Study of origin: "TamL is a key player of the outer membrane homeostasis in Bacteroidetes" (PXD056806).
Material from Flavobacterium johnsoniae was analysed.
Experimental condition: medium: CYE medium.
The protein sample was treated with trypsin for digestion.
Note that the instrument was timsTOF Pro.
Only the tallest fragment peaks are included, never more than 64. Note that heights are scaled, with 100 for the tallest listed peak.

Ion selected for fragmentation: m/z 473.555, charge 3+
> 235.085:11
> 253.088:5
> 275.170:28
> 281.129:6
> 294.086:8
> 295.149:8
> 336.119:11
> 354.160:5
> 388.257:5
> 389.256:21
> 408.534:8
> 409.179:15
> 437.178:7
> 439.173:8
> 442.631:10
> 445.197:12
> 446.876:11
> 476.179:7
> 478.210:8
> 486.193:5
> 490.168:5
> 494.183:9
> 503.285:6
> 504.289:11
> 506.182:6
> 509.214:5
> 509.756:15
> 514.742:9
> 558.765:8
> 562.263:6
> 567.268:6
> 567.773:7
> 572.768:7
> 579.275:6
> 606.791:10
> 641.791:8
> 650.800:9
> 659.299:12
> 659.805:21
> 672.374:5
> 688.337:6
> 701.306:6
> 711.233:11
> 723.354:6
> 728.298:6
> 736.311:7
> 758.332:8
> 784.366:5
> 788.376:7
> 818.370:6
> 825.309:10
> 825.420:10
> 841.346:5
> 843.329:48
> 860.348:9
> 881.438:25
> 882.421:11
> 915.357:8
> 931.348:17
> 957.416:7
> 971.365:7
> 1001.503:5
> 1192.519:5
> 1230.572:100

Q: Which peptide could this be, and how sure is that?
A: TSPDHGTGYDIAGK (prob. 99%)

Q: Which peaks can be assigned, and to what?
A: 1230.57 y12, 275.17 y3, 881.44 y9, 509.76 y10 2+, 659.30 y13 2+, 336.12 int GYD, 606.79 y12-H2O 2+, 650.80 y13-NH3 2+, 437.18 int SPDH, 567.77 y11 2+ 13C, 503.29 y5, 567.27 y11 2+, 723.35 y7, 388.26 y4